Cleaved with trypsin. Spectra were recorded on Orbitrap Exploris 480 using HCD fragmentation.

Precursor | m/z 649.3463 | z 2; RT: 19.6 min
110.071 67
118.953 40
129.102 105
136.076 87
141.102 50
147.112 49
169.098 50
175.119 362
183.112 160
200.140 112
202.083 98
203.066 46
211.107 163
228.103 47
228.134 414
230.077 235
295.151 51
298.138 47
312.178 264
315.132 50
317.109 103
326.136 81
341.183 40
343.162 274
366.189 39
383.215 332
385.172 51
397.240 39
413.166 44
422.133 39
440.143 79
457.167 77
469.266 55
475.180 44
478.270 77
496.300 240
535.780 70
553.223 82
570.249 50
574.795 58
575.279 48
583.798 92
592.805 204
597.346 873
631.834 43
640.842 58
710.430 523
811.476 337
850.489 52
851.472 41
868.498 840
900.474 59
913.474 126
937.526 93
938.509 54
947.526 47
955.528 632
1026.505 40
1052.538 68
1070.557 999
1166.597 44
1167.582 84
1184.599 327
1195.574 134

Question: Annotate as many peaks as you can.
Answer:
175.12  y_1 +R
312.18  y_2 +H
383.22  y_3 +A
496.30  y_4 +L
597.35  y_5 +T
710.43  y_6 +I
811.48  y_7 +T
868.50  y_8 +G
955.53  y_9 +S
478.27  y_9++
1070.56  y_10 +D
535.78  y_10++
1184.60  y_11 +N
592.81  y_11++
228.13  b_2 +IN
343.16  b_3 +D
295.15  y_2-NH3
366.19  y_3-NH3
397.24  y_7-H2O++
850.49  y_8-H2O
851.47  y_8-NH3
937.53  y_9-H2O
938.51  y_9-NH3
469.27  y_9-H2O++
1052.54  y_10-H2O
1166.60  y_11-H2O
1167.58  y_11-NH3
583.80  y_11-H2O++
211.11  b_2-NH3
326.14  b_3-NH3
413.17  b_4-NH3
570.25  b_6-H2O
200.14  a_2
202.08  int ND-CO
203.07  int DS
230.08  int ND
317.11  int NDS
110.07  immonium H

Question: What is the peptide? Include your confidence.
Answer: INDSGTITLAHR
Confidence: 99%
Competing matches: none

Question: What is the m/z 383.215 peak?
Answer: Ion y_3 is the peak at m/z 383.215: the last 3 residues (AHR), charge 1+.

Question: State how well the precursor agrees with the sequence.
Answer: The theoretical value, m/z 649.3466, yields a relative error of -0.4 ppm.

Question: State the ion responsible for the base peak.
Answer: m/z 1070.557 is identified as y_10, representing the last 10 residues (DSGTITLAHR), charge 1+.